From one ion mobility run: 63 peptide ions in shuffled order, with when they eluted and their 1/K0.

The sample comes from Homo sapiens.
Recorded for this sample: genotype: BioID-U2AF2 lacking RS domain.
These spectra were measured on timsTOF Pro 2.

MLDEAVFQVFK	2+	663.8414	87.3	0.948
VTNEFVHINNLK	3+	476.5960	54.2	0.852
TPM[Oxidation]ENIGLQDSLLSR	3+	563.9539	68.4	0.800
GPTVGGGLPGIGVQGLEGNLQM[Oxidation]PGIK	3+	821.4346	84.6	1.101
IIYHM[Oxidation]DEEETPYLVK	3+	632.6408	56.7	0.924
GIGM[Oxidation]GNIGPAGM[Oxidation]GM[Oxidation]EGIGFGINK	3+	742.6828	69.5	0.977
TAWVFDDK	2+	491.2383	58.6	0.838
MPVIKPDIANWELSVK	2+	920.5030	80.8	1.146
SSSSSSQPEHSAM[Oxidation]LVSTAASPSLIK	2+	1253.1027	57.9	1.311
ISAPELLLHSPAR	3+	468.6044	63.3	0.813
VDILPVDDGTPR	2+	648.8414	63.7	0.977
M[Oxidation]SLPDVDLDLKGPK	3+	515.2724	64.9	0.853
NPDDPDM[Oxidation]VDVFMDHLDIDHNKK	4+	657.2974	69.7	0.905
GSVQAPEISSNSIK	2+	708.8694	50.3	1.015
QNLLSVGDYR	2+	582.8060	59.4	0.943
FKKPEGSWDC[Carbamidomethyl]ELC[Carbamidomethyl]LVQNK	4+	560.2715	60.2	0.869
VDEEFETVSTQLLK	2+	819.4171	77.2	1.075
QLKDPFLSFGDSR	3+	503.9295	70.7	0.848
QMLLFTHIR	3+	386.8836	61.8	0.762
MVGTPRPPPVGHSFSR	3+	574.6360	44.5	0.851
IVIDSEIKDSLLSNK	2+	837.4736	68.6	1.190
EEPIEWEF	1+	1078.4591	88.2	1.396
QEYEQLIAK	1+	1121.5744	48.3	1.422
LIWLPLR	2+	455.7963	83.2	0.829
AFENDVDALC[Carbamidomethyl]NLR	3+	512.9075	70.4	0.834
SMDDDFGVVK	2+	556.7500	56.4	0.903
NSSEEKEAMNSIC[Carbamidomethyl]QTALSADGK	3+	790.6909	58.9	0.968
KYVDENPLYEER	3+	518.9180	46.6	0.820
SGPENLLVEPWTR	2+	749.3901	78.3	1.027
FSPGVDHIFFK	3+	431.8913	67.9	0.787
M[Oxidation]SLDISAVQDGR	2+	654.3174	54.4	0.972
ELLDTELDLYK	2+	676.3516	78.2	1.013
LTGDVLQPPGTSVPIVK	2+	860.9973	74.0	1.120
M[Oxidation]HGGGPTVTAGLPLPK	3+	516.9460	57.1	0.882
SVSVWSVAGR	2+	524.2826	58.1	0.855
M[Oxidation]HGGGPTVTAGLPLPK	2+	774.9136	57.2	1.070
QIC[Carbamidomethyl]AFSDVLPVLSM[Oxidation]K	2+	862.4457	88.0	1.119
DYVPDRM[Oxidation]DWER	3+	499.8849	49.2	0.784
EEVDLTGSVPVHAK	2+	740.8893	52.7	1.052
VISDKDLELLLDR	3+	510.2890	77.8	0.797
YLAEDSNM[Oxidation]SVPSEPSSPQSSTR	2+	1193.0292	48.4	1.233
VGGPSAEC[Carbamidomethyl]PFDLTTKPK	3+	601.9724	56.2	0.905
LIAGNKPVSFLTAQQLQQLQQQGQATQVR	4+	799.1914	76.8	1.050
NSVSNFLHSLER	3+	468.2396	67.9	0.798
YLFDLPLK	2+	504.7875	84.7	0.863
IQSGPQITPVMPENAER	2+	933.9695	60.1	1.126
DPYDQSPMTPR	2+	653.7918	45.3	0.978
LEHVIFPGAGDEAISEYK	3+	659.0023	68.1	0.904
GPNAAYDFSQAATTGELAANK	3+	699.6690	66.2	0.994
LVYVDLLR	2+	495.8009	75.5	0.899
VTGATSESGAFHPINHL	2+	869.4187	54.3	1.134
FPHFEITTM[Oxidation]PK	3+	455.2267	59.5	0.778
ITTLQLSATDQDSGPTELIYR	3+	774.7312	80.0	0.945
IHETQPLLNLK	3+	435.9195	52.2	0.771
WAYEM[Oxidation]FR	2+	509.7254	56.4	0.848
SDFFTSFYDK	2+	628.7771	76.2	0.936
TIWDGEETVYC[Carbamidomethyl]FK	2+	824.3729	76.0	1.082
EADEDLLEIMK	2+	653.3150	77.5	0.969
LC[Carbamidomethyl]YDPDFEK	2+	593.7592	54.6	0.925
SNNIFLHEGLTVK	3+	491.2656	59.1	0.845
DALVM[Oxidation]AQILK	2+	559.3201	62.7	0.924
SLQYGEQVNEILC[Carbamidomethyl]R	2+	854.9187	70.0	1.112
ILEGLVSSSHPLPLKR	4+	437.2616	61.9	0.796